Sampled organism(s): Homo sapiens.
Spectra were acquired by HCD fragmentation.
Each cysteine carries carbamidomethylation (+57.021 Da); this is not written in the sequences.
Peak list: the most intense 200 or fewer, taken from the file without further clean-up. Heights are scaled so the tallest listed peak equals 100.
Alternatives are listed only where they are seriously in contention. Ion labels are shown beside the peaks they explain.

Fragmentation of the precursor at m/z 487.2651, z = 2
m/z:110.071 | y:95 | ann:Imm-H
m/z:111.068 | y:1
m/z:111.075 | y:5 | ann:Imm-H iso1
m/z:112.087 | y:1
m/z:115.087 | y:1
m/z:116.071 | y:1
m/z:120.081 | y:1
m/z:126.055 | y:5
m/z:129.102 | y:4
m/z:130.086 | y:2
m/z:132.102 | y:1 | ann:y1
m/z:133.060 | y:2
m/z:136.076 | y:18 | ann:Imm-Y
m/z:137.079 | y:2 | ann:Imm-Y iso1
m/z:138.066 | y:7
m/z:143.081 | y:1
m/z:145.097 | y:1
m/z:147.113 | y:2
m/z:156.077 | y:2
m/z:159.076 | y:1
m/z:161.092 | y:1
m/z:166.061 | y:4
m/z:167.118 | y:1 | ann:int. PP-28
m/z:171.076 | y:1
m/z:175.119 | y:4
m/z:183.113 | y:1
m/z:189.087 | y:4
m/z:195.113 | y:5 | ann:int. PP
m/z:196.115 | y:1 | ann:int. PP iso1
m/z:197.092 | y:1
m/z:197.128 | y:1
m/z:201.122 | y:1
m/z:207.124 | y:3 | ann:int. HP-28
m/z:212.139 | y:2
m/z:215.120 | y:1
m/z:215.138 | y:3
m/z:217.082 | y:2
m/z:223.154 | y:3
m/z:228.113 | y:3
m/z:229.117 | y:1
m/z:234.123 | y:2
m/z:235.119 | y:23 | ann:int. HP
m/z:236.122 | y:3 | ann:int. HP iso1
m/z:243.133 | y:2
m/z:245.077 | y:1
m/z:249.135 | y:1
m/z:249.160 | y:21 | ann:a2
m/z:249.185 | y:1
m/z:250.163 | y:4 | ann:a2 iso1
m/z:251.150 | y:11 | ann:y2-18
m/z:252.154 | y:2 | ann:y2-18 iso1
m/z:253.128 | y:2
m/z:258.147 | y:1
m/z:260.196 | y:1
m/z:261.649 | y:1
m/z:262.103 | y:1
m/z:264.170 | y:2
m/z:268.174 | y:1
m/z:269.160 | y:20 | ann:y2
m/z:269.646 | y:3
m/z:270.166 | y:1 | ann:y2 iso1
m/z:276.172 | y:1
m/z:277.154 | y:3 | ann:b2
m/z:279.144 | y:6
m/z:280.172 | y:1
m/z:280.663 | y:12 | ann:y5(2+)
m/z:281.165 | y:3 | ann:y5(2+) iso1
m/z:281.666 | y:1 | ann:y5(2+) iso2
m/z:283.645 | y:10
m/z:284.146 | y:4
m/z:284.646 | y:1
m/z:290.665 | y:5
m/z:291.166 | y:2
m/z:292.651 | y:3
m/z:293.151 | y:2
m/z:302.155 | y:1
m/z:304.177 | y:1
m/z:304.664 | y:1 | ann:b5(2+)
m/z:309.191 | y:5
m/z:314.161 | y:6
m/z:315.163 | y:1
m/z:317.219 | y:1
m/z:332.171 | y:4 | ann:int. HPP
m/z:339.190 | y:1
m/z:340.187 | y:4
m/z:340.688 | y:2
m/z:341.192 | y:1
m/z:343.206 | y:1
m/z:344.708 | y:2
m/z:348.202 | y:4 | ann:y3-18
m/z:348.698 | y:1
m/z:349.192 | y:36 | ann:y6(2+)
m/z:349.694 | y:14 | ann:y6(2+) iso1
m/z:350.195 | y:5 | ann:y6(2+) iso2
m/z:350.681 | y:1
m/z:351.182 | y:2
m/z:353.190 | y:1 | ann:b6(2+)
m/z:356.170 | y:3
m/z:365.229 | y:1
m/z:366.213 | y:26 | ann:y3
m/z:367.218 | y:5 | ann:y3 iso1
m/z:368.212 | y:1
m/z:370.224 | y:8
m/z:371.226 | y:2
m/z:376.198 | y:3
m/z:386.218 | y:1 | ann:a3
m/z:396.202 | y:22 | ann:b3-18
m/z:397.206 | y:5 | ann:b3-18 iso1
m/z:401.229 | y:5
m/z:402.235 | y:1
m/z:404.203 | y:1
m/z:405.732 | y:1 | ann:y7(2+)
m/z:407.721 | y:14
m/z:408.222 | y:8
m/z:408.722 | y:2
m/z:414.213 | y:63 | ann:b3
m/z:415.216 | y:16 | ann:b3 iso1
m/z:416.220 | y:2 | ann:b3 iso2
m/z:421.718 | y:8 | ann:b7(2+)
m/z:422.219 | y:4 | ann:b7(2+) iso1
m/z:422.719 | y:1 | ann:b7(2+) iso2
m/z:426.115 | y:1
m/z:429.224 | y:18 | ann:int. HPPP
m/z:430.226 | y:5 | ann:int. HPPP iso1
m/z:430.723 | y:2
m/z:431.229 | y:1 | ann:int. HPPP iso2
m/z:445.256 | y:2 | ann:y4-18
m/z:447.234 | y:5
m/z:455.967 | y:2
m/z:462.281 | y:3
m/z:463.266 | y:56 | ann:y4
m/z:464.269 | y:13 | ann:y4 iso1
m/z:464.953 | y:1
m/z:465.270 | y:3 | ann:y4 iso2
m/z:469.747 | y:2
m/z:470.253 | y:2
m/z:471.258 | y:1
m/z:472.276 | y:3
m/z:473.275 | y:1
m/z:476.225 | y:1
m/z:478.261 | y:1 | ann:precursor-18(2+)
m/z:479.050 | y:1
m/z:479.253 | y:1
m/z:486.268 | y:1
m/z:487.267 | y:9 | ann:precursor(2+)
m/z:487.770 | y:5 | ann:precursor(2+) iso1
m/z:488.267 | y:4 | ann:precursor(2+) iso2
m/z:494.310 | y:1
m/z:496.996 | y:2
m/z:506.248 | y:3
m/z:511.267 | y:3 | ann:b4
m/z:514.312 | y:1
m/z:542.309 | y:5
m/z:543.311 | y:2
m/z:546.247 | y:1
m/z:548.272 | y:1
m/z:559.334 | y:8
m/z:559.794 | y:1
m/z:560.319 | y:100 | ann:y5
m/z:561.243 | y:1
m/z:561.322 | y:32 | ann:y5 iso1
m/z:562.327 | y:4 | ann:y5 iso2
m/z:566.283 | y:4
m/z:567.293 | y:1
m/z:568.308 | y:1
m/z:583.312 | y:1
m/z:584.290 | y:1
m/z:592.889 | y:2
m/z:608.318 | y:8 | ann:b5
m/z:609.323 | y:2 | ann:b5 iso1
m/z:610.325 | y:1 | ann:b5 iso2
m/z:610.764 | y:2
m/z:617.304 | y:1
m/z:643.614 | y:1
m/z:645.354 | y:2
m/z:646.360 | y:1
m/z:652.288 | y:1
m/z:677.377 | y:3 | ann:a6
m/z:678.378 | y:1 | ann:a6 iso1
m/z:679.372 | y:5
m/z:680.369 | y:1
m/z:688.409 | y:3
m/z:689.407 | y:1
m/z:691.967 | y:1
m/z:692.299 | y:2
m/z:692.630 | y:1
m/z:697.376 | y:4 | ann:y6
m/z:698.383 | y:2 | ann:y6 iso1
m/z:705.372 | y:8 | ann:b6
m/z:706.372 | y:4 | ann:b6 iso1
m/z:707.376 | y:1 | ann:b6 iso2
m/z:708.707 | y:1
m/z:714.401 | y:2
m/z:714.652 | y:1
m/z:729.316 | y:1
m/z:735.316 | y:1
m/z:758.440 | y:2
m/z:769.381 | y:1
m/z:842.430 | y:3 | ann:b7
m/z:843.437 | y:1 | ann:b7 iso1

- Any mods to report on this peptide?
  Negative.

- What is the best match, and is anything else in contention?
  YLHPPPHL, probability 0.99

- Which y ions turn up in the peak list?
  y1, y2, y3, y4, y5, y6 and y7.

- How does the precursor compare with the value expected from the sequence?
  A theoretical m/z of 487.2663 puts the error at -2.6 ppm.